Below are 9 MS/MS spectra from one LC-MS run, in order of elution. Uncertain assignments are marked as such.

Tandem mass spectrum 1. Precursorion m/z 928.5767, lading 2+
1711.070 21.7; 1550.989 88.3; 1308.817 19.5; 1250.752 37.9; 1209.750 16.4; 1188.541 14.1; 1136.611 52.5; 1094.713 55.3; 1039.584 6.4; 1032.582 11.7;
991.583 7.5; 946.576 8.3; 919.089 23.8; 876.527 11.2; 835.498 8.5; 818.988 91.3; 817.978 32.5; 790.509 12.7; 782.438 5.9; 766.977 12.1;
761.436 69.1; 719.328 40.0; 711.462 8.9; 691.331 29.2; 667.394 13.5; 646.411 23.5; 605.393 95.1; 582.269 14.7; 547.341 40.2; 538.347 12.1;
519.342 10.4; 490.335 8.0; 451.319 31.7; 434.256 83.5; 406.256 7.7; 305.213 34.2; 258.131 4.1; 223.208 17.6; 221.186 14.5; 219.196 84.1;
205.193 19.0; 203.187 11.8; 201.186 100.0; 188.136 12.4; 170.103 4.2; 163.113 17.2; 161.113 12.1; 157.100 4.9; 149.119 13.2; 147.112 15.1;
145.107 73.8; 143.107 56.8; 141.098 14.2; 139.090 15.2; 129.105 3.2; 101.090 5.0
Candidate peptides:
#1 [iTRAQ8plex]-EIVDGK[iTRAQ8plex]PGK[iTRAQ8plex] isolated at M+1	99%
Fragment assignments: 451.319: y1 | 605.393: y3 | 519.342: y4²⁺ | 1094.713: y5 | 1209.750: y6 | 1308.817: y7 | 711.462: y8²⁺ | 434.256: b1 | 547.341: b2 | 646.411: b3 | 761.436: b4 | 1250.752: b6 | 406.256: a1 | 305.213: tag ion

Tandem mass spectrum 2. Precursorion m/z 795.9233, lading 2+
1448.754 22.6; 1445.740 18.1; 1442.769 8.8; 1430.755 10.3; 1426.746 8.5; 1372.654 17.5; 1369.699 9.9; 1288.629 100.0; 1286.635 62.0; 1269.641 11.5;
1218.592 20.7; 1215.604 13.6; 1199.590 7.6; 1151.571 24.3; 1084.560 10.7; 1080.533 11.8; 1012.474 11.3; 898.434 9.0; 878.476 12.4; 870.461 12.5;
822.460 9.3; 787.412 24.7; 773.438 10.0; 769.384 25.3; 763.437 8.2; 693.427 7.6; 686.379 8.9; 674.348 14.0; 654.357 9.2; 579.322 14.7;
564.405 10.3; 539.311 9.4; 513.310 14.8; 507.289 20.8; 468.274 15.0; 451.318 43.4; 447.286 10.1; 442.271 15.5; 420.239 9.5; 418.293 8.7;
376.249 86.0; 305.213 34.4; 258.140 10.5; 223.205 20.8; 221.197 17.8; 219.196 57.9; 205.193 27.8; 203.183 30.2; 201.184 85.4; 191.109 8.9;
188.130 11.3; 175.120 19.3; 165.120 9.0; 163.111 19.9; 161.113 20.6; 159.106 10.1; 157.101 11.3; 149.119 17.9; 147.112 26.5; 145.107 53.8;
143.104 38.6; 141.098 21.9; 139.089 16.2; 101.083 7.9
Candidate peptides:
#1 [iTRAQ8plex]-AMFDENQK[iTRAQ8plex]	99%
Fragment assignments: 451.318: y1 | 693.427: y3 | 822.460: y4 | 1084.560: y6 | 1215.604: y7 | 376.249: b1 | 507.289: b2 | 654.357: b3 | 769.384: b4 | 898.434: b5 | 1012.474: b6 | 787.412: precursor-NH3²⁺ | 305.213: tag ion

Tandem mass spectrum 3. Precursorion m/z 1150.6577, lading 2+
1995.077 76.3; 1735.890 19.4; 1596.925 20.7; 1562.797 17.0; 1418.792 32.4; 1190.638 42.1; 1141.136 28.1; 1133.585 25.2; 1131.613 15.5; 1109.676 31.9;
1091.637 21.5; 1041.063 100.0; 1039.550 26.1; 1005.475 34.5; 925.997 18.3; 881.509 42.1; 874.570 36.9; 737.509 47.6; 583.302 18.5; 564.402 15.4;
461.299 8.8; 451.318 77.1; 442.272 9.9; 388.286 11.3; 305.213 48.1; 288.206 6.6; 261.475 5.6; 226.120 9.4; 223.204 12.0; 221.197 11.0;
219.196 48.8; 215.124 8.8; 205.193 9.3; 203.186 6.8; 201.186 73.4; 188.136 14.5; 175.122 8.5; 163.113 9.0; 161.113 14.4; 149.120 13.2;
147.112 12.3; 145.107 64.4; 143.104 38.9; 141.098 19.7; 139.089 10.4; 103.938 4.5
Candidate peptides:
#1 [iTRAQ8plex]-K[iTRAQ8plex]VEGSPPDGMELK[iTRAQ8plex] isolated at M+1	75%
Fragment assignments: 451.318: y1 | 564.402: y2 | 881.509: y5 | 1190.638: y8 | 1562.797: y12 | 737.509: b1 | 1109.676: b5 | 1418.792: b8 | 1735.890: b11 | 1141.136: precursor-H2O²⁺ | 305.213: tag ion

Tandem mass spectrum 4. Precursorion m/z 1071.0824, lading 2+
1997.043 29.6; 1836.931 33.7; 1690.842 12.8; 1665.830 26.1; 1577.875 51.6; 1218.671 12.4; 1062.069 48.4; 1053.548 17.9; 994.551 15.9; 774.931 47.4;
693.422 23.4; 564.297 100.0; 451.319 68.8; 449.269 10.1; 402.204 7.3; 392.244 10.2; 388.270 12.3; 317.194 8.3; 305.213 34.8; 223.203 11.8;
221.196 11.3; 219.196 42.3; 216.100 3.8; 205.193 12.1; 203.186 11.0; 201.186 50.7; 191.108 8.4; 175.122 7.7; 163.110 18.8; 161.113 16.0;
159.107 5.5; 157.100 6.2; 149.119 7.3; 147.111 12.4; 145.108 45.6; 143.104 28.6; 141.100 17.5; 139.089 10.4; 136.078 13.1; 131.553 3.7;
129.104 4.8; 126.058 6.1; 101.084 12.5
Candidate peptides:
#1 [iTRAQ8plex]-SGN[Deamidated]GVVNTLATEGANK[iTRAQ8plex]	60%
Fragment assignments: 451.319: y1 | 693.422: y4 | 994.551: y7 | 1577.875: y13 | 392.244: b1 | 449.269: b2 | 564.297: b3 | 1218.671: b10 | 1690.842: b15 | 1062.069: precursor-H2O²⁺ | 305.213: tag ion

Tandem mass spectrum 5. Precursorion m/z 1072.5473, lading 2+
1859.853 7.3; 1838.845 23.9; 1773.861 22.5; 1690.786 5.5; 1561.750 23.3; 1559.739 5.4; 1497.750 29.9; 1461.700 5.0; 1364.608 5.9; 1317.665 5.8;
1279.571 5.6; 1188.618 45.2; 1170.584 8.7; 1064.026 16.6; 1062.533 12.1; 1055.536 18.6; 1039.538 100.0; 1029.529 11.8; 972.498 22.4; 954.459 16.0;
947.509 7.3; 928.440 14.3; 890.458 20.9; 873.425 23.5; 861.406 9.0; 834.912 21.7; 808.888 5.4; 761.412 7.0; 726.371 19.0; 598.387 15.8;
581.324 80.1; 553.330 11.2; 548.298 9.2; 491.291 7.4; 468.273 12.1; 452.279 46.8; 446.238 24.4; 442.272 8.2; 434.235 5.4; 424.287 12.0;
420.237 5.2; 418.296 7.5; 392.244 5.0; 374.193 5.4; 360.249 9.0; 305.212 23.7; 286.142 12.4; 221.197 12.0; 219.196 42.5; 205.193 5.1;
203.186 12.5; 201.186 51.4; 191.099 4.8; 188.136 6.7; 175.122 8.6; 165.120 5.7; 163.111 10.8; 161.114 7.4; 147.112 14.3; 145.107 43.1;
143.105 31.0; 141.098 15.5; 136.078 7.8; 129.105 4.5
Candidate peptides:
#1 [iTRAQ8plex]-FEPM[Oxidation]EPGSGYEFK[iTRAQ8plex] isolated at M+2	98%
Fragment assignments: 598.387: y2 | 947.509: y5 | 1188.618: y8 | 1317.665: y9 | 1561.750: y11 | 1690.786: y12 | 452.279: b1 | 581.324: b2 | 954.459: b5 | 1497.750: y11-CH4SO | 761.412: b4-CH4SO | 890.458: b5-CH4SO | 424.287: a1 | 553.330: a2 | 1039.538: precursor-CH4SO²⁺ | 1062.533: precursor-H2O²⁺ | 136.078: immonium Y | 305.212: tag ion

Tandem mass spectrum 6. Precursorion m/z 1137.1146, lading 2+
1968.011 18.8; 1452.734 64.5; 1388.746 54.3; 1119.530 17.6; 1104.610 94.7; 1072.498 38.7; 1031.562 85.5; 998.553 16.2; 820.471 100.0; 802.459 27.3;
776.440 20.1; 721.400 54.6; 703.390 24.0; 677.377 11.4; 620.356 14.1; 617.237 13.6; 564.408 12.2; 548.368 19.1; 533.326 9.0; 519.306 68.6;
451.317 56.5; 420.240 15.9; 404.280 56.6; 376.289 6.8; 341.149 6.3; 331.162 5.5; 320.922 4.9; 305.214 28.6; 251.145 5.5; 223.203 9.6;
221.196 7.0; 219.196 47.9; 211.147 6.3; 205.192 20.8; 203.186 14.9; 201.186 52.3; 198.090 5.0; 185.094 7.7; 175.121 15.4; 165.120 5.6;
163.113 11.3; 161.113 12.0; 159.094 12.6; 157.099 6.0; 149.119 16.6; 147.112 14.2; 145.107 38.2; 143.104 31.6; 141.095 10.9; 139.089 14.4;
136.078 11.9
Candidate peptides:
#1 [iTRAQ8plex]-VDTTVPIEDTM[Oxidation]GELK[iTRAQ8plex] isolated at M+1	99%
Fragment assignments: 451.317: y1 | 998.553: y6 | 404.280: b1 | 519.306: b2 | 620.356: b3 | 721.400: b4 | 820.471: b5 | 1388.746: y10-CH4SO | 703.390: b4-H2O | 802.459: b5-H2O | 376.289: a1 | 1104.610: precursor-CH4SO²⁺ | 305.214: tag ion

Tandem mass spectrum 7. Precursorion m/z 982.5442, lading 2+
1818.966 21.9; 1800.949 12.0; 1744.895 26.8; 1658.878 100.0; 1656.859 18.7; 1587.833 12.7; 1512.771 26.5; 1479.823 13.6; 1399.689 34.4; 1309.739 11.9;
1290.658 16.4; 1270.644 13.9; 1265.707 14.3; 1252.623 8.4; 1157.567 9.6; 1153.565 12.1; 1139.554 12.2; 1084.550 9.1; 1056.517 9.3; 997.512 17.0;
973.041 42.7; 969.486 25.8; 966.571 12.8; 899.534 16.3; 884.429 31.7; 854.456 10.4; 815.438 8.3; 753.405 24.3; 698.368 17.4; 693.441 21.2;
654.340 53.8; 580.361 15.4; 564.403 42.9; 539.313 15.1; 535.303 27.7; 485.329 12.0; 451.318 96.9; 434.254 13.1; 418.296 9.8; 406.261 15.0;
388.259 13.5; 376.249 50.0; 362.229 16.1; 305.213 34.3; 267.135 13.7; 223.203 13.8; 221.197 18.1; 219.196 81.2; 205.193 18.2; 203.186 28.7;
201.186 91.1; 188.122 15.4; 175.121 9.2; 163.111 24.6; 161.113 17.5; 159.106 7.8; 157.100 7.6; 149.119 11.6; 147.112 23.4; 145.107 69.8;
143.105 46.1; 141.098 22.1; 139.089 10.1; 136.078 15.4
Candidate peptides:
#1 [iTRAQ8plex]-AYDVTDSTILEK[iTRAQ8plex] isolated at M+1	99%
Fragment assignments: 451.318: y1 | 580.361: y2 | 693.441: y3 | 1309.739: y9 | 1587.833: y11 | 376.249: b1 | 539.313: b2 | 654.340: b3 | 753.405: b4 | 854.456: b5 | 969.486: b6 | 1056.517: b7 | 1157.567: b8 | 1270.644: b9 | 1512.771: b11 | 1139.554: b8-H2O | 973.041: precursor-H2O²⁺ | 136.078: immonium Y | 305.213: tag ion

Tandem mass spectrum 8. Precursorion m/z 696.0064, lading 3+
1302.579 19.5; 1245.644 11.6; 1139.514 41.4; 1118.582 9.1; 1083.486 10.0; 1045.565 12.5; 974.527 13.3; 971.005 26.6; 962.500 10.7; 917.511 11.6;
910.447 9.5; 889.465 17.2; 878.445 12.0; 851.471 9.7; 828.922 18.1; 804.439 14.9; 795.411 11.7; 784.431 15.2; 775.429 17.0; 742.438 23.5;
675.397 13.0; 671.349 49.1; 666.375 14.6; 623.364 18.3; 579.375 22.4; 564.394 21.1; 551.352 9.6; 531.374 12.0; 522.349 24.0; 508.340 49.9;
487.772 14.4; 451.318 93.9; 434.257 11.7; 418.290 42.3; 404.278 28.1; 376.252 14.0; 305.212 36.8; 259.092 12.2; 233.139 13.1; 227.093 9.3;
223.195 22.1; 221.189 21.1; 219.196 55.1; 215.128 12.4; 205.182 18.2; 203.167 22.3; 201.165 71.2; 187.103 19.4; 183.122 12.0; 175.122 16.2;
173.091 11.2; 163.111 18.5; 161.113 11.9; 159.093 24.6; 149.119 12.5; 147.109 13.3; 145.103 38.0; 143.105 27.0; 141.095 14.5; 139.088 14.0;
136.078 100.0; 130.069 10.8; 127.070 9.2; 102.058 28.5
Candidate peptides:
#1 [iTRAQ8plex]-VFDEN[Deamidated]GDGYIC[Methylthio]AK[iTRAQ8plex]	99%
Fragment assignments: 451.318: y1 | 522.349: y2 | 671.349: y3 | 784.431: y4 | 404.278: b1 | 551.352: b2 | 666.375: b3 | 795.411: b4 | 910.447: b5 | 1139.514: b8 | 1302.579: b9 | 136.078: immonium Y | 305.212: tag ion

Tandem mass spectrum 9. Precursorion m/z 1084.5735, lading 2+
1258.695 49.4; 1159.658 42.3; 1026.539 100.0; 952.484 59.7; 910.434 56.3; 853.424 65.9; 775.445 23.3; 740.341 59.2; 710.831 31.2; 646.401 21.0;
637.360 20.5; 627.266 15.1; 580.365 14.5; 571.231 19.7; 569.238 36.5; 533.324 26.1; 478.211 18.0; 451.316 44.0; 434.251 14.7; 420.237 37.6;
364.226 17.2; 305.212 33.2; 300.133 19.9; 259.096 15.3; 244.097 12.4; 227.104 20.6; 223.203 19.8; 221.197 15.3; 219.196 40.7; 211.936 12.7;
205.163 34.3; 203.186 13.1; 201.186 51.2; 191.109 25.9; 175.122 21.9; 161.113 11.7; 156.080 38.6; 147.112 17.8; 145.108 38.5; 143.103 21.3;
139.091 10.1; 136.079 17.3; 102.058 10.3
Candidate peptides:
#1 [iTRAQ8plex]-DLIEIAEAVPIDDVAGSH	60%
Fragment assignments: 156.080: y1 | 300.133: y3 | 910.434: y9 | 420.237: b1 | 533.324: b2 | 646.401: b3 | 775.445: b4 | 1159.658: b8 | 1258.695: b9 | 305.212: tag ion

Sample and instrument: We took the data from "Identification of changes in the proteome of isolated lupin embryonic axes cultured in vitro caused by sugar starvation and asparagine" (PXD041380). Species in the dataset: Lupinus albus and Lupinus mutabilis. The study asks how sugar starvation and asparagine feeding change the proteome of lupin embryonic axes, with a focus on lipid breakdown, peroxisomes and autophagy. Embryonic axes of white lupin and Andean lupin were isolated from imbibed seeds and cultured for 96 h in the dark on Heller medium with or without 60 mM sucrose, each with or without 35 mM asparagine. Proteins were compared by multiplexed iTRAQ labelling in three independent experiments. Sample conditions: material: embryonic axes; time: 96 h in vitro culture; medium: Heller medium. For digestion, trypsin was used. Instrument used: Q Exactive.